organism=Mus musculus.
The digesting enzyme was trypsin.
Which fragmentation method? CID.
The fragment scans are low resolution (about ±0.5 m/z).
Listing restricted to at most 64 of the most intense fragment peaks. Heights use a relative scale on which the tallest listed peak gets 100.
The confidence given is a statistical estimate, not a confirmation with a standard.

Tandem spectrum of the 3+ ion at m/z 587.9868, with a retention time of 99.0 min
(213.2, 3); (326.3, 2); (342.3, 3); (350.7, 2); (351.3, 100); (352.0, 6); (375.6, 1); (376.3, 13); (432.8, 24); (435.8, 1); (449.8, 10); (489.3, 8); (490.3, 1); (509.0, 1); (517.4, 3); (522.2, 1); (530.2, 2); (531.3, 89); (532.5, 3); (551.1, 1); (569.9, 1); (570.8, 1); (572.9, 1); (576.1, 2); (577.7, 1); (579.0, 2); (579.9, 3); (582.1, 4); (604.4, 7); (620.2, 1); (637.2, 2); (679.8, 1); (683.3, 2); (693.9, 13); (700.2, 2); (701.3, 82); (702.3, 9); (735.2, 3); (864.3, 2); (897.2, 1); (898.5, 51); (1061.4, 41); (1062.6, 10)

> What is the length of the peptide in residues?
10 amino acid residues.

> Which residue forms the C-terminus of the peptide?
Lysine (K).

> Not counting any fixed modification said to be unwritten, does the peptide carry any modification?
Affirmative: a TMT 6/10/11-plex tag on the N-terminus and a TMT 6/10/11-plex tag on K10.

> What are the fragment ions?
y4++ 351.3, b6++ 531.3, y4 701.3, b5 898.5, b6 1061.4, y5++ 432.8, b9++ 693.9, y1 376.3, b5++ 449.8, b6 isotope 1062.6, y4 isotope 702.3, y2 489.3, y3 604.4, p-H2O+++ 582.1, b7++ 579.9, b4 735.2, y2 isotope 490.3

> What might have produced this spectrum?
[+229.1629]-IYDNYYPDLK[+229.1629]
Estimated probability: 0.99